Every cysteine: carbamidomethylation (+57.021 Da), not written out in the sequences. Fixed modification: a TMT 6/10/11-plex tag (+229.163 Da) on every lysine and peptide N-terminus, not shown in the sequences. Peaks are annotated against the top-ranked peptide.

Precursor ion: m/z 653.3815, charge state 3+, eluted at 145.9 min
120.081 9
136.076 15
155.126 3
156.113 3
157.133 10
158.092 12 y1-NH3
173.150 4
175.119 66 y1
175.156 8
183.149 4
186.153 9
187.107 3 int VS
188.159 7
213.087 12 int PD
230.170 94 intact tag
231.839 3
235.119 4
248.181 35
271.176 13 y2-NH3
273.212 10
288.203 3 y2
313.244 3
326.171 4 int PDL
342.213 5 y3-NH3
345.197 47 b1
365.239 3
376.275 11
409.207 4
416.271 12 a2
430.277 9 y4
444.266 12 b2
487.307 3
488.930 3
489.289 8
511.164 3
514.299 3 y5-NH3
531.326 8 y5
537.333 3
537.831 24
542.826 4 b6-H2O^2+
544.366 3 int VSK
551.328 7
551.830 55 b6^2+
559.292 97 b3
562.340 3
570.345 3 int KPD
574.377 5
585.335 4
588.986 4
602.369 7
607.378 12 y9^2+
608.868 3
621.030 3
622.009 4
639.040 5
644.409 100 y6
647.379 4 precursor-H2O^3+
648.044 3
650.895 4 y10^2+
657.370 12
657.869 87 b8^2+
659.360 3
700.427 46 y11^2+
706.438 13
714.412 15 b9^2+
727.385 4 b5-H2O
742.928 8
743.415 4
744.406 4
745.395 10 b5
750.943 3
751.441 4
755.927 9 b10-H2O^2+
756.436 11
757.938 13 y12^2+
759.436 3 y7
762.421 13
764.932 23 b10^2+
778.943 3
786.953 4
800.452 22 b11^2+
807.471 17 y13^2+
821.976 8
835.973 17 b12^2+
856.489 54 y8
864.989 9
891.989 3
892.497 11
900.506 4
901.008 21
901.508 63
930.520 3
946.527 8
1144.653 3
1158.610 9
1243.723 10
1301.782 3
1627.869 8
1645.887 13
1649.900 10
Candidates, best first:
1. DVDVSKPDLTAALR	99%
Calculated monoisotopic mass: 1957.1250 Da
Backbone bonds with an ion: 13 of 13
Taxon: Homo sapiens
Measured neutral mass: 1957.123 Da
Specificity: one end was not made by the enzyme

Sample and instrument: The sample was prepared from Homo sapiens. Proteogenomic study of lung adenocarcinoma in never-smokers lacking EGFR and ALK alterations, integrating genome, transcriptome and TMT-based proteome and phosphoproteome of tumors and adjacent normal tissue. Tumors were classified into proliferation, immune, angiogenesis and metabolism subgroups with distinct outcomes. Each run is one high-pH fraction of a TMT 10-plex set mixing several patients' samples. Sample conditions: material: lung tissue; clinical group: never-smoker lung adenocarcinoma without EGFR or ALK alteration; extract: tryptic peptides, high-pH reversed-phase fraction, global proteome; fraction: 22. The peptides come from proteins digested with trypsin. For these measurements the instrument was Q Exactive and fragmentation was done by HCD.